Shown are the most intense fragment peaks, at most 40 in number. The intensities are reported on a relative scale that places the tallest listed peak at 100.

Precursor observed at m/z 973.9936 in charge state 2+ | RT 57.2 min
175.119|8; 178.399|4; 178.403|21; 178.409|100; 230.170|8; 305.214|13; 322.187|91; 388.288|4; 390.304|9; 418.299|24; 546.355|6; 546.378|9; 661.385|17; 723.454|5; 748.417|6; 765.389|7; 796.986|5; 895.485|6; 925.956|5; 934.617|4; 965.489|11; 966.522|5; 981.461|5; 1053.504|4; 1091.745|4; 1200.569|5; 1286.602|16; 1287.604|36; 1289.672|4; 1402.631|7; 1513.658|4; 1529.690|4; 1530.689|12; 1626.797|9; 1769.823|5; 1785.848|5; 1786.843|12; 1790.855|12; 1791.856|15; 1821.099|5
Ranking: {"(tmtpro)-LQDSFASETNLDFR": "firm, 99%"}
PTMs: a TMTpro tag on the N-terminus; Calculated monoisotopic mass: 1945.9706 Da; Matched intensity: 41%; Backbone bonds with an ion: 9 of 13
Assignments: 322.187: y2; 418.299: b1; 661.385: b3; 1286.602: y11; 305.214: intact tag; 390.304: a1; 175.119: y1; 765.389: y6; 895.485: b5; 546.355: b2; 748.417: b4; 966.522: b6; 981.461: y8; 1529.690: y13

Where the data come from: The sample comes from Homo sapiens. The proteins had been digested by trypsin. Acquisition details: instrument Orbitrap Fusion Lumos, fragmentation HCD.